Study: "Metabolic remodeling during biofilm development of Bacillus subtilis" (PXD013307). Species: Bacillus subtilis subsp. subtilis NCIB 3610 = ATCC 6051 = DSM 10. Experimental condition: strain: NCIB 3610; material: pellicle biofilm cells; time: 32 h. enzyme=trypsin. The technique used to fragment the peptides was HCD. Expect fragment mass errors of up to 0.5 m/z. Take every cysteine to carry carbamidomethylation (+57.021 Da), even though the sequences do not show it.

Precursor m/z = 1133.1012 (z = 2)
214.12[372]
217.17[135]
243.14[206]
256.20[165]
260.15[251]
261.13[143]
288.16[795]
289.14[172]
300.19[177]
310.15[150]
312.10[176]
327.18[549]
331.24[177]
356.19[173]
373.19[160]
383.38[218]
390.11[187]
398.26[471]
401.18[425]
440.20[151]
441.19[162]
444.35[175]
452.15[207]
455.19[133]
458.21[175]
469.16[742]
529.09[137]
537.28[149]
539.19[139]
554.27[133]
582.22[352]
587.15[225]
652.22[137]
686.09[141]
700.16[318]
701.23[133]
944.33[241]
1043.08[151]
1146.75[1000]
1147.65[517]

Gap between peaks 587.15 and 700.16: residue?
They sit 113.01 apart, and that matches leucine or isoleucine (L/I) (residue mass 113.08).

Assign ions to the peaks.
312.10 → y2
440.20 → y3
587.15 → y4
700.16 → y5
944.33 → y7
214.12 → b2
327.18 → b3
398.26 → b4
469.16 → b5
582.22 → b6
310.15 → b3-17
452.15 → b5-17
652.22 → b7-17
441.19 → a5
554.27 → a6
701.23 → y5 iso1

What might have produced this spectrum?
1) NVLAALSDVEPLVEDLFQHR	very high

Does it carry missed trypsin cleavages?
Count: 0.

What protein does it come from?
Gluconeogenesis factor (mgfK, O06974), residues 60 to 79.